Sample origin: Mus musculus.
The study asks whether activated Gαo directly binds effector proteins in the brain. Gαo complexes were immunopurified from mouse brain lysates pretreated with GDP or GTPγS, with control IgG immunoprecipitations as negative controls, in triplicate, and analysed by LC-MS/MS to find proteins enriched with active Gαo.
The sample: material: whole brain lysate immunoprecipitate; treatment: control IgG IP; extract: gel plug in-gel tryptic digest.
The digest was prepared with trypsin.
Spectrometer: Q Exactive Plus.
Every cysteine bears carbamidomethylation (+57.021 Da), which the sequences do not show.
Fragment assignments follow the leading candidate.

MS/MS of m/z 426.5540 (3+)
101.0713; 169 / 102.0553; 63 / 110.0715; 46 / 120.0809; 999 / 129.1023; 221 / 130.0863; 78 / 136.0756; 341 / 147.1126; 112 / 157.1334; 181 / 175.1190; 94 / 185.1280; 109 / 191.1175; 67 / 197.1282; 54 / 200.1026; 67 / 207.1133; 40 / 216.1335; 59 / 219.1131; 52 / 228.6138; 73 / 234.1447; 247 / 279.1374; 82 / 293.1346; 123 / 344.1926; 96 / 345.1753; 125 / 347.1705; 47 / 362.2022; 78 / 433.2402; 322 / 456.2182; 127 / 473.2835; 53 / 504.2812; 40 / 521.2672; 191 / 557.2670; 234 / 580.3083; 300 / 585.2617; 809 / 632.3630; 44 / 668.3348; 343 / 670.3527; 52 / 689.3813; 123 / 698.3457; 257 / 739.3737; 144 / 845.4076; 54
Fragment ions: 120.0809 immonium F, 585.2617 b5, 433.2402 y4, 580.3083 y5, 698.3457 b6, 234.1447 y2, 557.2670 b10-H2O(2+), 129.1023 y1-H2O, 101.0713 immonium Q, 456.2182 b4, 345.1753 y3-NH3, 293.1346 b5(2+), 147.1126 y1, 344.1926 y3-H2O, 130.0863 y1-NH3, 362.2022 y3, 228.6138 b4(2+), 200.1026 int(AQ), 191.1175 int(FA-CO), 102.0553 immonium E, 216.1335 y2-H2O, 845.4076 b7, 670.3527 a6, 219.1131 int(FA), 347.1705 int(FAQ)
Possible sequences: {"[Delta:H(2)C(2)]-ASRDEIFAQSK": "very likely"}
PTMs: an acetaldehyde adduct on the N-terminus | Calculated mass: 1276.6412 Da | Precursor mass error: -0.8 ppm | Matched intensity: 72% | Bond coverage: 7 of 10 | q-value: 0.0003 | Protein match: Myosin-10 (Myh10, Q61879) | Observed mass: 1276.640 Da